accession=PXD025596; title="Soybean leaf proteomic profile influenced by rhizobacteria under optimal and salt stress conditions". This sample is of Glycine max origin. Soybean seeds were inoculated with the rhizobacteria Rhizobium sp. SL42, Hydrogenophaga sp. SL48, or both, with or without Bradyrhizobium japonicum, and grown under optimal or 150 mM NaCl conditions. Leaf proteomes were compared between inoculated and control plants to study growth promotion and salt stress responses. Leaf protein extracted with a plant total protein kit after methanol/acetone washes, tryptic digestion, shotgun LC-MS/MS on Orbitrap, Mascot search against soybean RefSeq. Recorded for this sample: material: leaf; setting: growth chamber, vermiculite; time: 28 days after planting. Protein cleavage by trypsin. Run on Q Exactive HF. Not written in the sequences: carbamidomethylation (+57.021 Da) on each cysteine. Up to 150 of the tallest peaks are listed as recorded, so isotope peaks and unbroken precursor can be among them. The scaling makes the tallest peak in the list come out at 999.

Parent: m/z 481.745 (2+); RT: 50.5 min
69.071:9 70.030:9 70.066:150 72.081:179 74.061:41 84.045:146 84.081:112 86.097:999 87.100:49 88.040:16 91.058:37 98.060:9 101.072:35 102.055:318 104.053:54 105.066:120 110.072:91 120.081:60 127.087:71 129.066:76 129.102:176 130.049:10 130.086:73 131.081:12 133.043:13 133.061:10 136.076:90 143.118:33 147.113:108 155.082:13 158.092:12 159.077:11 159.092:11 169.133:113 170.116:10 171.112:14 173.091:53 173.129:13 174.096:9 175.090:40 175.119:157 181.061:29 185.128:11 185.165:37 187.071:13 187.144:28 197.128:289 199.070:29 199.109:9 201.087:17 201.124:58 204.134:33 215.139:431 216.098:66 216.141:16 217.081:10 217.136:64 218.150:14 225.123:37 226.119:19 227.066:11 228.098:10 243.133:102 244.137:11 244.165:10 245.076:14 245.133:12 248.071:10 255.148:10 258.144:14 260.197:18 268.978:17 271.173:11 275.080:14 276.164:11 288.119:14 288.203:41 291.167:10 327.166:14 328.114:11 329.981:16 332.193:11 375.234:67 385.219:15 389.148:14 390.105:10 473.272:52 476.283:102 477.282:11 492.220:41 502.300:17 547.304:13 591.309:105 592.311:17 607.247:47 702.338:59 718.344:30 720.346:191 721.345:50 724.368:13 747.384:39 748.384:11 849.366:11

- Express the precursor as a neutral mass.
  That works out to 961.475 Da: (m/z − 1.00728) × 2.

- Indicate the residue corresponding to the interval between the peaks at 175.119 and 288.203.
  Taking the difference yields 113.084, in agreement with leucine or isoleucine (L/I), residue mass 113.084.

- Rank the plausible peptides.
  EIEDTSLR - firm, 99%

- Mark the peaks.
  - 175.119: y1+
- 288.203: y2+
- 375.234: y3+
- 476.283: y4+
- 591.309: y5+
- 720.346: y6+
- 243.133: b2+
- 158.092: y1-NH3+
- 271.173: y2-NH3+
- 702.338: y6-H2O+
- 225.123: b2-H2O+
- 102.055: a1+
- 215.139: a2+
- 173.129: int. SL-CO
- 199.070: int. DT-H2O
- 201.124: int. SL
- 217.081: int. DT
- 227.066: int. ED-H2O
- 245.076: int. ED
- 74.061: imm T
- 84.045: imm E-H2O
- 86.097: imm L/I
- 88.040: imm D
- 87.100: imm L/I isotope
- 216.141: a2+ isotope
- 244.137: b2+ isotope
- 477.282: y4+ isotope
- 592.311: y5+ isotope
- 721.345: y6+ isotope

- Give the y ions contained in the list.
  y1, y2, y3, y4, y5 and y6.

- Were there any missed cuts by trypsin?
  There are none.

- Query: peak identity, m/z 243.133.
  You are looking at b2+ at m/z 243.133, which corresponds to the first 2 residues (EI), charge 1+.